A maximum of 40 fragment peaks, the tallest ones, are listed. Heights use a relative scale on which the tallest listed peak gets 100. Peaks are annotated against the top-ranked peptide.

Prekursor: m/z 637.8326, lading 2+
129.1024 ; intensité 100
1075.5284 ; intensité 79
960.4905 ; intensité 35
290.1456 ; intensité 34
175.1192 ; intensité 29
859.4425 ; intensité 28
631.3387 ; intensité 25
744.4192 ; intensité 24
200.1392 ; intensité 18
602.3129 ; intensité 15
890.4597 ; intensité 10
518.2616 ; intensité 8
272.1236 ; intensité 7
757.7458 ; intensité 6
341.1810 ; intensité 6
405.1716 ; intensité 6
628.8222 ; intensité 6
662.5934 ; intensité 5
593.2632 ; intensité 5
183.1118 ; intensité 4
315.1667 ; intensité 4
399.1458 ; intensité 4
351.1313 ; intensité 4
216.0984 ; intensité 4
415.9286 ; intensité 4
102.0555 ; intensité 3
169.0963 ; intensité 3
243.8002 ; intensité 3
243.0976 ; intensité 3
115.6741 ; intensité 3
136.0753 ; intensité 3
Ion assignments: 175.1192 y1, 290.1456 y2, 405.1716 y3, 518.2616 y4, 631.3387 y5, 744.4192 y6, 859.4425 y7, 960.4905 y8, 1075.5284 y9, 602.3129 y10^2, 200.1392 b2, 315.1667 b3, 183.1118 b2-17, 628.8222 p-18^2
Interpretation: AKDTDLLLDDR (almost certain, 99%)
Mods: none | Chemical formula: C53H91N15O21 | Theoretical neutral mass: 1273.6514 Da | Explained intensity: 64% | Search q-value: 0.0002 | From protein: AT05261p (CG31652, Q58CJ1) | Location: 844-854 | Organism: Drosophila melanogaster | Observed mass: 1273.651 Da

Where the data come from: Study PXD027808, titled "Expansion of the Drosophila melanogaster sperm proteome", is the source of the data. The sample was prepared from Drosophila melanogaster. Experimental condition: strain: w1118; material: sperm from seminal vesicles; time: 7 days old; medium: cornmeal medium. Digestion: trypsin. What were the spectra measured on? Q Exactive.